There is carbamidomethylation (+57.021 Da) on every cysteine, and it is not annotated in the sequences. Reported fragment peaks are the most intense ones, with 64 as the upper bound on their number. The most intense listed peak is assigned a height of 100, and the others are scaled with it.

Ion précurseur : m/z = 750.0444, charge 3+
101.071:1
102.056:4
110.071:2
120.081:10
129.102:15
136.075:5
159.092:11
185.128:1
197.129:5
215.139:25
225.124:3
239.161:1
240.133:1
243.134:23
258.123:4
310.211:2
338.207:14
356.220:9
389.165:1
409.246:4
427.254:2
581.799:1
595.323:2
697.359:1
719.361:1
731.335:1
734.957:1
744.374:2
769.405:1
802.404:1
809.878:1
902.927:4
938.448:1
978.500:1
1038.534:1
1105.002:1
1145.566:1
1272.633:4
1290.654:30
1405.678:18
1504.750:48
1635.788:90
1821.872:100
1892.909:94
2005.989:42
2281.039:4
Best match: ELLAWMVDQTELCRLRSQ, probability 90%
Calculated mass: 2247.1140 Da
Precursor mass error: -1.2 ppm
Bonds covered: 8 of 17
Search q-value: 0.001
Protein match: Gastric inhibitory polypeptide (Gip, P48756)
Residues: 127-144
Measured neutral mass: 2247.111 Da
Explained peaks: Q immonium 101.071, a(1) 102.056, W immonium 159.092, internal LA 185.128, a(2) 215.139, b(2)-H2O 225.124, b(2) 243.134, internal AW 258.123, b(3)-H2O 338.207, b(3) 356.220, internal AWM 389.165, b(4)-H2O 409.246, b(4) 427.254, y(9)++ 581.799, b(5)-H2O 595.323, b(6) 744.374, y(6)-NH3 802.404, y(13)-NH3++ 809.878, y(14)-NH3++ 902.927, y(15)-NH3++ 938.448, y(9)-NH3 1145.566, y(10)-H2O 1272.633, y(10) 1290.654, y(11) 1405.678, y(12) 1504.750, y(13) 1635.788, y(14) 1821.872, y(15) 1892.909, y(16) 2005.989

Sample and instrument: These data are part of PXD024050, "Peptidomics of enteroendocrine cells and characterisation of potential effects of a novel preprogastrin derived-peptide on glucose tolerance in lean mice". The sample comes from Mus musculus. Prep note: protease digestion skipped. Instrument = Q Exactive.